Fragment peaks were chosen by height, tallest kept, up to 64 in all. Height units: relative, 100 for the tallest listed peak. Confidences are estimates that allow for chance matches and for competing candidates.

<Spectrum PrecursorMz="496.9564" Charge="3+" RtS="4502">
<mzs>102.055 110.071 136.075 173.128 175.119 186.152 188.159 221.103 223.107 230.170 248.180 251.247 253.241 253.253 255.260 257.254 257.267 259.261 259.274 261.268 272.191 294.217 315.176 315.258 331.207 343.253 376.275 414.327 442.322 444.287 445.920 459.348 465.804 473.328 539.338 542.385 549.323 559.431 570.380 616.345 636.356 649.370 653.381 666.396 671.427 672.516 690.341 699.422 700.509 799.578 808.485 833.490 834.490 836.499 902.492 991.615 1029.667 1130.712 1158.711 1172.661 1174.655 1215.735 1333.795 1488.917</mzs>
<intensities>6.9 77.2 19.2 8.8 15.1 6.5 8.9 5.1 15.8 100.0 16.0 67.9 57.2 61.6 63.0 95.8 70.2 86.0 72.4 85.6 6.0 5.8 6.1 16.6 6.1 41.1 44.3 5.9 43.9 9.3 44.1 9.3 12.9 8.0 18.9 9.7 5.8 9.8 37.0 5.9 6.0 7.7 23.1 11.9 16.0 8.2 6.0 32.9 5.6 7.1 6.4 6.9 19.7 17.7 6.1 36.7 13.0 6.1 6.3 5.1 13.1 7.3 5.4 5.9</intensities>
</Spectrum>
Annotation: imm(E) (102.055) | imm(H) (110.071) | imm(Y) (136.075) | whole tag (230.170) | a1 (315.258) | b1 (343.253) | y1 (376.275) | a2 (414.327) | b2 (442.322) | y2 (539.338) | a3 (542.385) | b3 (570.380) | y3-NH3 (636.356) | y3 (653.381) | a4 (671.427) | b4 (699.422)
Match: [TMT6plex]-LVQEHNYK[TMT6plex] 0.99
Mods: a TMT 6/10/11-plex tag on the N-terminus and a TMT 6/10/11-plex tag on K8 | Molecular formula: C62[13C]8H111N15[15N]2O18 | Calculated mass: 1487.8502 Da | Matched intensity: 32% | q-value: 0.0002 | Protein: Phosphoinositide phospholipase C (MGAL_10B063215, A0A8B6GJX6) | Residues: 792-799 | Organism: Mytilus galloprovincialis | Order not shown by the fragments: none
Further peaks fit a co-eluting peptide: [TMT6plex]-K[TMT6plex]IVTEEGVR/3 at m/z 496.98, with y1 (175.119) | y3 (331.207) | y6 (690.341) | b2 (700.509) | b3 (799.578) | y8 (902.492) | b5 (1029.667) | b6 (1158.711) | b7 (1215.735)

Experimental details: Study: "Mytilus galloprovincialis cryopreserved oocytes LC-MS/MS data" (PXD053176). The sample under study is from Mytilus galloprovincialis. Protein extraction, acetone precipitation, TCEP reduction, iodoacetamide alkylation, trypsin digestion, TMT10plex labelling, multiplexing and pre-fractionation into 8 fractions; LC-ESI-MS/MS on an LTQ Orbitrap Elite. Proteolysis: trypsin. Spectra from LTQ Orbitrap Elite.